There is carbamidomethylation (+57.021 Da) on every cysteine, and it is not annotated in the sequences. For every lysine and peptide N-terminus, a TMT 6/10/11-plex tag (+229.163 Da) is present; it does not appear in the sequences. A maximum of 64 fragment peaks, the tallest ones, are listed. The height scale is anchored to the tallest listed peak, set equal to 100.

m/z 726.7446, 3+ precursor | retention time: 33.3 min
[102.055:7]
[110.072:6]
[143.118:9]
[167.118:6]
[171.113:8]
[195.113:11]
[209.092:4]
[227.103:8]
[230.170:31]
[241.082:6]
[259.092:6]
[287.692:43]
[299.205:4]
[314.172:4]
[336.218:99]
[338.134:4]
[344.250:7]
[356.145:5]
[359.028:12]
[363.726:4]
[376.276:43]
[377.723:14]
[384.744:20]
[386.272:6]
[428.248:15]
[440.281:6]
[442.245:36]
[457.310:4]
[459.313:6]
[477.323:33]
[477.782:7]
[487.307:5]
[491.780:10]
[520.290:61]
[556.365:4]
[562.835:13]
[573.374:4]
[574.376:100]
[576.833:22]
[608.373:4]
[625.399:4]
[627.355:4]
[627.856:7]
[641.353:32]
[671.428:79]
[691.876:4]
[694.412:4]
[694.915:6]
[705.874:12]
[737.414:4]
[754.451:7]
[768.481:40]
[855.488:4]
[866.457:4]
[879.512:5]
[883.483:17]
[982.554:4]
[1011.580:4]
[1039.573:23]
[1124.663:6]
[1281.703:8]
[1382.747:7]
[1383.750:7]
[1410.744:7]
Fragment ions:
m/z 376.276: y1+ +K
m/z 477.323: y2+ +T
m/z 574.376: y3+ +P
m/z 287.692: y3++
m/z 671.428: y4+ +P
m/z 336.218: y4++
m/z 768.481: y5+ +P
m/z 384.744: y5++
m/z 386.272: b1+ +R
m/z 457.310: b2+ +A
m/z 625.399: b4+ +PA
m/z 377.723: b5++ +E
m/z 883.483: b6+ +E
m/z 442.245: b6++
m/z 982.554: b7+ +V
m/z 491.780: b7++
m/z 1039.573: b8+ +G
m/z 520.290: b8++
m/z 576.833: b9++ +I
m/z 1281.703: b10+ +E
m/z 641.353: b10++
m/z 1410.744: b11+ +E
m/z 705.874: b11++
m/z 459.313: y2-H2O+
m/z 556.365: y3-H2O+
m/z 879.512: y6-H2O+
m/z 440.281: b2-NH3+
m/z 608.373: b4-NH3+
m/z 737.414: b5-NH3+
m/z 866.457: b6-NH3+
m/z 855.488: a6+
m/z 1011.580: a8+
m/z 1382.747: a11+
m/z 143.118: int(GI-CO)
m/z 167.118: int(PP-CO)
m/z 171.113: int(GI)
m/z 195.113: int(PP)
m/z 209.092: int(EP-H2O)
m/z 227.103: int(EP)
m/z 241.082: int(EE-H2O)
m/z 259.092: int(EE)
m/z 338.134: int(EEP-H2O)
m/z 356.145: int(EEP)
m/z 102.055: immonium E
m/z 230.170: intact tag
m/z 1383.750: a11+ isotope
Peptide: RAPAEEVGIEEPPPTK
Chance of being right: 0.99
PTMs: only the fixed ones
Molecular formula: C91[13C]8H162N22[15N]2O30
Error: +1.0 ppm
Backbone bonds with an ion: 14 of 15
Protein's organism: Mus musculus

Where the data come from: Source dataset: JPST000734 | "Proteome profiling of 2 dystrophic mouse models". Sample: Mus musculus. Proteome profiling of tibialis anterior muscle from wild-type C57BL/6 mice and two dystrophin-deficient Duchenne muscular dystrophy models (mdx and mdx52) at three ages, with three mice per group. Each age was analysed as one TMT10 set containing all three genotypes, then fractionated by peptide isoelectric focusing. Experimental condition: strain: C57BL/6 background; material: tibialis anterior muscle; health: mixed: healthy and Duchenne muscular dystrophy models; multiplexed genotypes: wild type, mdx, mdx52 (3 mice each); fraction: IEF fraction 55. Digestion: trypsin. Acquisition details: instrument Q Exactive, fragmentation HCD.